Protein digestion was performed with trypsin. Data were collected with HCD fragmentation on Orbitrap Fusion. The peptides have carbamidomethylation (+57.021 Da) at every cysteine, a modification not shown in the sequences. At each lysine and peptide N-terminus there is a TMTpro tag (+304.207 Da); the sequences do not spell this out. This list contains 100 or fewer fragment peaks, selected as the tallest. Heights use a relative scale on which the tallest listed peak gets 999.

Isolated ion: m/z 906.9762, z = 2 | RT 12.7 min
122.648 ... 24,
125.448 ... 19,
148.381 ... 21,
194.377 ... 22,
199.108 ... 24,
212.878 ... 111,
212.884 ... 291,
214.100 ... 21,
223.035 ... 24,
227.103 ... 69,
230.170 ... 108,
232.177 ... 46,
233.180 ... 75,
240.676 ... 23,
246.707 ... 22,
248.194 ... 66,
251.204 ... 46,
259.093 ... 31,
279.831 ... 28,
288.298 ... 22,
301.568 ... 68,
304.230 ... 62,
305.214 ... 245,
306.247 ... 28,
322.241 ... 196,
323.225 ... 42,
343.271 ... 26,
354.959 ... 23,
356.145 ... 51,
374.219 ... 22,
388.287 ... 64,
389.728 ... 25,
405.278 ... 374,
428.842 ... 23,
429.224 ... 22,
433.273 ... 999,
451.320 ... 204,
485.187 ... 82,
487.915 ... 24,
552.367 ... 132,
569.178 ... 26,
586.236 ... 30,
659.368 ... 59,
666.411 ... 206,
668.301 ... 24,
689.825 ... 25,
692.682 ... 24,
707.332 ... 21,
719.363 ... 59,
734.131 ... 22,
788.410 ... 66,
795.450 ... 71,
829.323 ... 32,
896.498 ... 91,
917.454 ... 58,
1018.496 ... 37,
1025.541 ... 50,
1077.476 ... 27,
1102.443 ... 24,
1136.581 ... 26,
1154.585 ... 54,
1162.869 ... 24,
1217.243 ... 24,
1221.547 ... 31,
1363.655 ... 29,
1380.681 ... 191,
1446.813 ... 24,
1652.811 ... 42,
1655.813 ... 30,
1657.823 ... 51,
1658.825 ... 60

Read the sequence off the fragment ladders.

For the precursor at m/z 906.9762 in charge state 2+, the neutral mass is 1811.938 Da.

y series, read from the C-terminus, starting from water plus a proton (19.018):
y1 451.320: +432.302 = K(+304.21)
y2 552.367: +101.047 = T
y3 666.411: +114.044 = N
y4 795.450: +129.039 = E
y5 896.498: +101.048 = T
y6 1025.541: +129.043 = E
y7 1154.585: +129.044 = E
y9 1380.681: +226.096 = a gap that could be E + P
From the end of the y ladder to the whole peptide (MH+): 432.26 = Q with the terminal +304.21

b series, reading in from the N-terminus, initial value a proton (1.007):
b1 433.273: +432.266 = Q with the terminal +304.21
b3 659.368: +226.095 = a gap that could be E + P
b4 788.410: +129.042 = E
b5 917.454: +129.044 = E
b6 1018.496: +101.042 = T

Combined: Q(226.095 Da)EETENTK. These steps give only the mass of each gap.

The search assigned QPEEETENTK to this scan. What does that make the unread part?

- PE: calculated 226.095, observed 226.095
Peptide mass: 1811.940 Da (calculated).

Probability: 0.99
Identified fragments: b1+ (433.273), a1+ (405.278), cleaved tag (305.214), y3+ (666.411), y1+ (451.320), y9+ (1380.681), y2+ (552.367), y5+ (896.498), int(PEEE) (485.187), y4+ (795.450), int(PE) (227.103), b4+ (788.410), b3+ (659.368), b5+ (917.454), y7+ (1154.585), int(PEE) (356.145), y6+ (1025.541), b6+ (1018.496), int(EE) (259.093), int(PEEET) (586.236), y9-NH3+ (1363.655), y7-H2O+ (1136.581), int(PE-CO) (199.108)